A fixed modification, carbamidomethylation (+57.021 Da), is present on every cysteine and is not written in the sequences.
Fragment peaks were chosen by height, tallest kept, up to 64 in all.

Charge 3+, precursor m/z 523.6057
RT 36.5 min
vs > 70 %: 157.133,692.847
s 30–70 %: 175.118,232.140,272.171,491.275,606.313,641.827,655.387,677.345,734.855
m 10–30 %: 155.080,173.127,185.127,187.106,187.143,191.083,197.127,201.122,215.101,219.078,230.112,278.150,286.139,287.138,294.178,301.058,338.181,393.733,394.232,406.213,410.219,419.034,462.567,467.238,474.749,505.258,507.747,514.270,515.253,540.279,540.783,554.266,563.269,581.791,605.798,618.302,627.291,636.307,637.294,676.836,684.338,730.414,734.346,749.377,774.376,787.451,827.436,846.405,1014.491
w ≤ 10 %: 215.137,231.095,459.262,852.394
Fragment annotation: 157.133: a2+ | 185.127: b2+ | 278.150: y2+ | 507.747: y8++ | 563.269: y9-NH3++ | 627.291: y10-H2O++ | 636.307: y10++ | 692.847: y11++ | 749.377: y6+ | 1014.491: y8+
Possible identities:
1) AIIEQHQDKDLMK: 90%
Monoisotopic mass: 1567.8028 Da; Error: -4.8 ppm; Bonds covered: 5 of 12; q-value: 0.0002; Source protein: Nucleolar pre-ribosomal-associated protein 1 isoform X2 (Urb1, A0A9J7GZC6); Neutral mass: 1567.795 Da; Order not shown by the fragments: A1-I2, E4-Q5, H6-Q7, D8-L11, M12-K13

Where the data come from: Sample source (organism): Cricetulus griseus. Sample details: strain: CHO-K1 (monoclonal antibody producing); material: cells; medium: SFM-II; treatment: temperature shift to 31 °C. Protein digestion was performed with trypsin. MS/MS on Orbitrap Eclipse, fragmentation by HCD.